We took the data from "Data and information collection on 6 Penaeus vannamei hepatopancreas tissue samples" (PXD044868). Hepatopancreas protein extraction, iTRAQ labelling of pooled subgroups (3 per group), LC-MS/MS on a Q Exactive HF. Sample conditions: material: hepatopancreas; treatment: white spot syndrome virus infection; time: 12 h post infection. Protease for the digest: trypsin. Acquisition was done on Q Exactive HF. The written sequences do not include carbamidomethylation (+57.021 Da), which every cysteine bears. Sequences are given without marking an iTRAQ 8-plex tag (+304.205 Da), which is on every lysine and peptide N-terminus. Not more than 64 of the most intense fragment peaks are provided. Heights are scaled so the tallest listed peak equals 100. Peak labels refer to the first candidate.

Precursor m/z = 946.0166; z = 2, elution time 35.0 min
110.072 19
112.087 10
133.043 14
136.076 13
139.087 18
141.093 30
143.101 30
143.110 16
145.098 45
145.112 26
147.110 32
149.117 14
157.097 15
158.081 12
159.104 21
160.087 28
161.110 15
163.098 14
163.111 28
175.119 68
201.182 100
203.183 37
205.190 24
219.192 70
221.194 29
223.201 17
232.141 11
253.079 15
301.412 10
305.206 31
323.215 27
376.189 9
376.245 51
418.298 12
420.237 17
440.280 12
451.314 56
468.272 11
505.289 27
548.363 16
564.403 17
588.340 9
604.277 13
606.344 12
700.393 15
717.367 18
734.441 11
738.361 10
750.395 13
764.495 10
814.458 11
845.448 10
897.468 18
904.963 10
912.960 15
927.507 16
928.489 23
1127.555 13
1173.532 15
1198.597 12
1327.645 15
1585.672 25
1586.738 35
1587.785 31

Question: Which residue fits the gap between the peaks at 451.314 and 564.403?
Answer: A gap of 113.089 fits leucine or isoleucine (L/I), residue mass 113.084.

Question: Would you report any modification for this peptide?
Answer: No, none.

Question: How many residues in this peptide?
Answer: Residue count: 12.

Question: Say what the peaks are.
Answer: 451.314 (y1), 564.403 (y2), 764.495 (y4), 376.245 (b1), 505.289 (b2), 606.344 (b3), 750.395 (b5), 897.468 (b6), 1127.555 (b8), 1198.597 (b9), 1327.645 (b10), 588.340 (b3-H2O)

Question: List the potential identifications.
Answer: AETSGFTEAELK [99%]

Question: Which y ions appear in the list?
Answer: y1, y2 and y4.

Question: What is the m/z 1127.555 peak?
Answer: The peak at m/z 1127.555 belongs to b8, i.e. the first 8 residues (AETSGFTE), charge 1+.